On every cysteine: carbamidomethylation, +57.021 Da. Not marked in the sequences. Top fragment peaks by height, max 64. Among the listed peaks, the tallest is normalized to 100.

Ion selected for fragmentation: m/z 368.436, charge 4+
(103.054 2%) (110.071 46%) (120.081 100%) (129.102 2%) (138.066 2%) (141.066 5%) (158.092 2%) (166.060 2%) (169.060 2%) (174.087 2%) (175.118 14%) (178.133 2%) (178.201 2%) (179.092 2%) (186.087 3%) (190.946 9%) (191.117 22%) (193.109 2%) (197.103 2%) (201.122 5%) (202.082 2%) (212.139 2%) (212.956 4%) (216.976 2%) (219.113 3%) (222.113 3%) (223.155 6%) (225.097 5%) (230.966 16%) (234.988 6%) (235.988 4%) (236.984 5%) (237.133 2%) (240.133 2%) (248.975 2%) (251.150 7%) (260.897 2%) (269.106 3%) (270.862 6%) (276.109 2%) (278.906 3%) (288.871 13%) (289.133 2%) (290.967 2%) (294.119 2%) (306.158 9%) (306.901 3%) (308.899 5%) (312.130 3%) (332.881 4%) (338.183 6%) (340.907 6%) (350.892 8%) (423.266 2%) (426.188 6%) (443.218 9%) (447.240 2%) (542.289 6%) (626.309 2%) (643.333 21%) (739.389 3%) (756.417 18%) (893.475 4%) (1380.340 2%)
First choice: AFANSSHLTVHMR
Certainty: 0.99
Mods: none; Theoretical neutral mass: 1469.7198 Da; Cleavages seen: 8 of 12; Measured neutral mass: 1469.715 Da; Residues whose order the peaks leave open: A1-F2, A3-S6
Peak labels: 120.081 -> immonium F; 110.071 -> immonium H; 191.117 -> a2; 643.333 -> y5; 756.417 -> y6; 175.118 -> y1; 306.158 -> y2; 443.218 -> y3; 251.150 -> internal HL; 542.289 -> y4; 223.155 -> internal HL-CO; 426.188 -> y3-NH3; 338.183 -> internal SHL; 225.097 -> internal SH; 201.122 -> internal TV; 893.475 -> y7; 312.130 -> internal SSH; 186.087 -> internal AN; 269.106 -> internal HM; 739.389 -> y6-NH3; 219.113 -> b2; 222.113 -> y3 2+; 294.119 -> internal SSH-H2O; 447.240 -> y7 2+; 626.309 -> y5-NH3; 289.133 -> y2-NH3; 158.092 -> y1-NH3; 237.133 -> internal VH; 197.103 -> internal SH-CO; 174.087 -> internal NS-CO; 202.082 -> internal NS

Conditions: Sample conditions: run type: standard. Ions fragmented via HCD. Source: synthetic peptides.